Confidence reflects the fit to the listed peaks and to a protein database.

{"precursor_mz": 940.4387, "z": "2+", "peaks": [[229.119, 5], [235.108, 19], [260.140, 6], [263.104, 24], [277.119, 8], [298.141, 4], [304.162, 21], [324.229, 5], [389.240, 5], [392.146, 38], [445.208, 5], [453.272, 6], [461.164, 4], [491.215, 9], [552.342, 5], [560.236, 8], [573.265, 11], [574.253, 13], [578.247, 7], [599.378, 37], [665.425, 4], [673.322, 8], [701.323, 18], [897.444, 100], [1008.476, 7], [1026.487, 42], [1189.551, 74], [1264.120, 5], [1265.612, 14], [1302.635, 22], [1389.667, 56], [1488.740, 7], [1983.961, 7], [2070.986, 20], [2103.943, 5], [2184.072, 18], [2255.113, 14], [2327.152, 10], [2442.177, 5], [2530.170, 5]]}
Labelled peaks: y2 at 304.162, y5 at 573.265, y7 at 701.323, y9 at 897.444, y10 at 1026.487, y11 at 1189.551, y12 at 1302.635, y13 at 1389.667, y14 at 1488.740, b2 at 263.104, b3 at 392.146, b4 at 491.215, b5 at 578.247, y10-H2O at 1008.476, b5-H2O at 560.236, b6-H2O at 673.322, a2 at 235.108, EV internal at 229.119, FE internal at 277.119
Best candidate: DFEVSLYEPVGAGPDER (99%)
PTMs: none; Theoretical neutral mass: 1878.8636 Da; Bonds covered: 10 of 16; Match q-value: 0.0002

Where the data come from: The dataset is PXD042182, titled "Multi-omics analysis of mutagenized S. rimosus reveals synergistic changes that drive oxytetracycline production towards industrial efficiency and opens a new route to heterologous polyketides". Sample source (organism): Streptomyces rimosus subsp. rimosus. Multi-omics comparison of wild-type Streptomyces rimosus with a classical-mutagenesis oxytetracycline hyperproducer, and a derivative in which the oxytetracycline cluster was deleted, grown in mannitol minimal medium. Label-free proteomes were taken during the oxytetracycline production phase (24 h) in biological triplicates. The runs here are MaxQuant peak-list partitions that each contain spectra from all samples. The sample: material: cells. Digestion of the proteins employed trypsin. Source instrument: Q Exactive HF. The software merged each recognised isotope cluster into one peak at charge 1.